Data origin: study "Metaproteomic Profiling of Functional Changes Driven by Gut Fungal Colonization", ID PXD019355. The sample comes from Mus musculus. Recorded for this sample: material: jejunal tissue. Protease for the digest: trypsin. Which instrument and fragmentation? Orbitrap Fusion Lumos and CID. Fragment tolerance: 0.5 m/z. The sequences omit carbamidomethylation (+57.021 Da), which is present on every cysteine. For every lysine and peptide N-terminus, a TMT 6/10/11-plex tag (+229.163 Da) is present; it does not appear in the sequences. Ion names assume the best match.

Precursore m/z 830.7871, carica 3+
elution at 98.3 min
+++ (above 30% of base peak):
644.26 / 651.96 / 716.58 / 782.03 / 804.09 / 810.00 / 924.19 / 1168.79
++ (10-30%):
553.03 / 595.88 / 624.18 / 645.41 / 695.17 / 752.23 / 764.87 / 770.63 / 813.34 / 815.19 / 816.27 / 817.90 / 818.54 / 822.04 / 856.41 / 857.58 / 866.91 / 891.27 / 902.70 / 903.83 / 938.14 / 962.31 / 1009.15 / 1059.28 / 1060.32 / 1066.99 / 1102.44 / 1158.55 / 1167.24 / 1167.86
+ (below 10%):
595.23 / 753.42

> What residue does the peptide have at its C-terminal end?
Arginine, R.

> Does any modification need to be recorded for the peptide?
Nope.

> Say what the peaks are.
| m/z | ion |
|---|---|
| 716.58 | y_11^2+ |
| 924.19 | b_12^2+ |
| 644.26 | y_6 |
| 1066.99 | y_17^2+ or b_15^2+ |
| 1102.44 | b_16^2+ |
| 1059.28 | b_7 |
| 813.34 | b_5 |
| 856.41 | y_8 |
| 817.90 | b_10^2+ |
| 1158.55 | b_17^2+ |
| 1060.32 | b_7 isotope |
| 857.58 | y_8 isotope |
| 645.41 | y_6 isotope |

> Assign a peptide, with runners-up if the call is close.
QVQVEMDMSKPDLTAALR
Confidence: high, 99%

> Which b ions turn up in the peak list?
b5, b7, b10, b12, b16 and b17.